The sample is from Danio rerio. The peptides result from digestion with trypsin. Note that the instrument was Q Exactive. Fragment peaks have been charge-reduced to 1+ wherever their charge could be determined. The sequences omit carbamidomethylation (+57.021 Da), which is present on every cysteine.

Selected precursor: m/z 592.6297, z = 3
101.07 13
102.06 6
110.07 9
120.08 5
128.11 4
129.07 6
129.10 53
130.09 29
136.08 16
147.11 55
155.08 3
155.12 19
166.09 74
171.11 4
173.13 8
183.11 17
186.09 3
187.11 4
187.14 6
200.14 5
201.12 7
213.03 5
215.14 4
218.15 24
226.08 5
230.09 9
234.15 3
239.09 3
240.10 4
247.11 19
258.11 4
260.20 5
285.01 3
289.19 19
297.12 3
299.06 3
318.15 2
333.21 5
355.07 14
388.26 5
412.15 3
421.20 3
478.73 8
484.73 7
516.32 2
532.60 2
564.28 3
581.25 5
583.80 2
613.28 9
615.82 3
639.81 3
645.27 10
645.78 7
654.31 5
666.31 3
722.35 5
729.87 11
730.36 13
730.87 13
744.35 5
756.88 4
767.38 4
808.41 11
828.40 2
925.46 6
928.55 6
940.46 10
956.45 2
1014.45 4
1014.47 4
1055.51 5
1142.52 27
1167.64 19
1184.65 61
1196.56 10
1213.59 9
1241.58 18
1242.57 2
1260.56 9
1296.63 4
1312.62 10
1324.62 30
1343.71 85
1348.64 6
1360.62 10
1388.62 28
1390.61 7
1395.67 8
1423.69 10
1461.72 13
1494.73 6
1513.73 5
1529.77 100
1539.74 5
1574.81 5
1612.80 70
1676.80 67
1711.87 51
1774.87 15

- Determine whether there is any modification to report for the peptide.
  Yes, it bears oxidation on M2.

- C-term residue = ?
  Lysine, i.e. K.

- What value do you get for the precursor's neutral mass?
  Evaluating 3 × (m/z − 1.00728) gives 1774.867 Da.

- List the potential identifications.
  VM(ox)ADIREHYEQVAAK, probability 0.99

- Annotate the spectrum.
  147.11 y1+
218.15 y2+
289.19 y3+
388.26 y4+
516.32 y5+
808.41 y7+
615.82 y10++
1343.71 y11+
729.87 y12++
1529.77 y13+
1676.80 y14+
247.11 b2+
318.15 b3+
484.73 b8++
1260.56 b10+
1388.62 b11+
744.35 b12++
129.10 y1-H2O+
130.09 y1-NH3+
200.14 y2-H2O+
201.12 y2-NH3+
1213.59 y10-NH3+
756.88 y13-NH3++
1612.80 y14-CH4SO+
183.11 b2-CH4SO+
1196.56 b10-CH4SO+
1242.57 b10-H2O+
1324.62 b11-CH4SO+
1423.69 b12-CH4SO+
1494.73 b13-CH4SO+
1360.62 a11+
101.07 Q immonium
102.06 E immonium
110.07 H immonium
136.08 Y immonium

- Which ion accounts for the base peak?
  m/z 1529.77 = y13+; the last 13 residues (ADIREHYEQVAAK), charge 1+.

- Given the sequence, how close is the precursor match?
  The calculated m/z equals 592.6297; accordingly, the error equals 0.0 ppm.

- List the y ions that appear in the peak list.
  y1, y2, y3, y4, y5, y7, y10, y11, y12, y13 and y14.